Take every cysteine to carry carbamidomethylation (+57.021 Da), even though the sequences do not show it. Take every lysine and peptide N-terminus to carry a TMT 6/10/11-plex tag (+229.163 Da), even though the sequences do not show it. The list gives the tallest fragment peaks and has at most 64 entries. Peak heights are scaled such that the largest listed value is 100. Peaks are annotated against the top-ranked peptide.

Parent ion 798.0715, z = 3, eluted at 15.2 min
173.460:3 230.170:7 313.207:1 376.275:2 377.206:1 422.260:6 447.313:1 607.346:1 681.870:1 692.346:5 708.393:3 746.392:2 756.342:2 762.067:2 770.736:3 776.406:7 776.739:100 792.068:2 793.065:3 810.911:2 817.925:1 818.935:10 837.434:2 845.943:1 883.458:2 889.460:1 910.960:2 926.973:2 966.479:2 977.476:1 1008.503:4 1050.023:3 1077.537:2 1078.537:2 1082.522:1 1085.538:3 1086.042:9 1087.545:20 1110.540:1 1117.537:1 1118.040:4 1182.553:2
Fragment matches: 230.170 is whole tag | 376.275 is y1 | 377.206 is b1 | 447.313 is y2 | 607.346 is y3 | 692.346 is b4-64 | 708.393 is y4 | 756.342 is b4 | 776.739 is parent-64^3 | 792.068 is parent-18^3 | 818.935 is y10^2 | 837.434 is y5 | 883.458 is y11^2 | 926.973 is y12^2 | 966.479 is y6 | 1008.503 is y13^2 | 1182.553 is y8
Top hit: M[Oxidation]YSEPKSEEETCAK
Conf.: 0.99
PTMs: oxidation on M1; Calculated monoisotopic mass: 2391.1906 Da; Bond coverage: 11 of 13; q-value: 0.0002; From protein: A-kinase anchor protein 3 (AKAP3, O75969); Protein positions: 434-447; Organism: Homo sapiens; Neutral mass: 2391.193 Da; Order not fixed by the main ion series: P5-K6, S7-E8

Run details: The sample originates from Homo sapiens. Conditions of this sample: material: sperm from semen; clinical group: normal. Cleavage enzyme: trypsin. For these measurements the instrument was Orbitrap Fusion and fragmentation was done by HCD.